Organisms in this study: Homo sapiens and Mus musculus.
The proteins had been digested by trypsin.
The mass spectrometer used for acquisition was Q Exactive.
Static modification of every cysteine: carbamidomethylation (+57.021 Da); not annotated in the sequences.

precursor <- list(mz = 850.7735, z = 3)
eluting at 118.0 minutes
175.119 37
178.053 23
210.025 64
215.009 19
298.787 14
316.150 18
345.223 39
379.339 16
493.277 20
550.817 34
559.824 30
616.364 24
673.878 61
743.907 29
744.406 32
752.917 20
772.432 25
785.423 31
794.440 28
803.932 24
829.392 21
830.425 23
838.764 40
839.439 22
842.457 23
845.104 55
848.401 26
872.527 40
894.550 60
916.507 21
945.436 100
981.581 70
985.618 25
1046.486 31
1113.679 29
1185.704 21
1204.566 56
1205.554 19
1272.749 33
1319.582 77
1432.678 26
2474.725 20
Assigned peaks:
| m/z | ion |
|---|---|
| 175.119 | y1 +R |
| 345.223 | y3 +IG |
| 848.401 | y7 |
| 945.436 | y8 +P |
| 1046.486 | y9 +T |
| 1204.566 | y11 +GT |
| 1319.582 | y12 +D |
| 1432.678 | y13 +L |
| 894.550 | b8 |
| 981.581 | b9 +S |
| 559.824 | b10²⁺ +H |
| 616.364 | b11²⁺ +L |
| 673.878 | b12²⁺ +D |
| 752.917 | b14²⁺ +GT |
| 550.817 | b10-H2O²⁺ |
| 743.907 | b14-H2O²⁺ |
| 744.406 | b14-NH3²⁺ |
| 794.440 | b15-H2O²⁺ |
| 845.104 | prec-NH3³⁺ |
Suggested sequence: NILRNALVSHLDGTTPVCEDIGR
Confidence: strong
Next best: none
Modified residues: only the fixed ones
Calculated mass: 2549.3020 Da
Precursor error: -1.3 ppm
Matched intensity: 59%
Bonds covered: 10 of 22
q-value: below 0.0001
Measured neutral mass: 2549.299 Da
Order not fixed by the main ion series: N1-V8, G13-T14, V17-D20, I21-G22